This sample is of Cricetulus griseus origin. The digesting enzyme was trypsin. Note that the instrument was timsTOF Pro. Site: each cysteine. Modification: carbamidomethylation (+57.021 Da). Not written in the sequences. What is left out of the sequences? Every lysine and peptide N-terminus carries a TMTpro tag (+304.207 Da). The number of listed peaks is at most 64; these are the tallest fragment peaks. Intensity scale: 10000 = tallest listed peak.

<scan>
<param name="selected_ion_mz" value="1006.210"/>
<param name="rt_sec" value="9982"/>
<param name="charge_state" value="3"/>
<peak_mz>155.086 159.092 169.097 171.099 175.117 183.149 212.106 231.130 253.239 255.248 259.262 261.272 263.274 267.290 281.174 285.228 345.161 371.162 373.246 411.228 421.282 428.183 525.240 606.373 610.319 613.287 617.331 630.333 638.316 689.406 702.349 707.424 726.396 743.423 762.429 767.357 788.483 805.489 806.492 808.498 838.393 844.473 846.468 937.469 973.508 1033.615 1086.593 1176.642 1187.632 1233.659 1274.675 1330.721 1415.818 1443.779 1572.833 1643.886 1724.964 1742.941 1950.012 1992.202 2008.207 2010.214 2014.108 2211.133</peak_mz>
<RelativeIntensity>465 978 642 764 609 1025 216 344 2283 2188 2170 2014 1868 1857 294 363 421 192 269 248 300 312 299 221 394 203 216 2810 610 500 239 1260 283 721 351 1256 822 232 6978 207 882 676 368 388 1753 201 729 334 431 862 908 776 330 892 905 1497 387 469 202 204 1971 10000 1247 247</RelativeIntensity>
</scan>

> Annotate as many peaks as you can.
175.117 -> y1; 630.333 -> y5; 743.423 -> y6; 844.473 -> y7; 973.508 -> y8; 1086.593 -> y9; 1187.632 -> y10; 1274.675 -> y11; 2211.133 -> y21; 606.373 -> b3; 707.424 -> b4; 806.492 -> b5; 1176.642 -> b9; 1233.659 -> b10; 1330.721 -> b11; 1443.779 -> b12; 1572.833 -> b13; 1643.886 -> b14; 1742.941 -> b15; 726.396 -> y6-NH3; 689.406 -> b4-H2O; 788.483 -> b5-H2O; 1724.964 -> b15-H2O; 169.097 -> PA internal; 159.092 -> W immonium

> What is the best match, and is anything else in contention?
TTVTVPTDGGPIEAVSTIETLPAWTR [99%]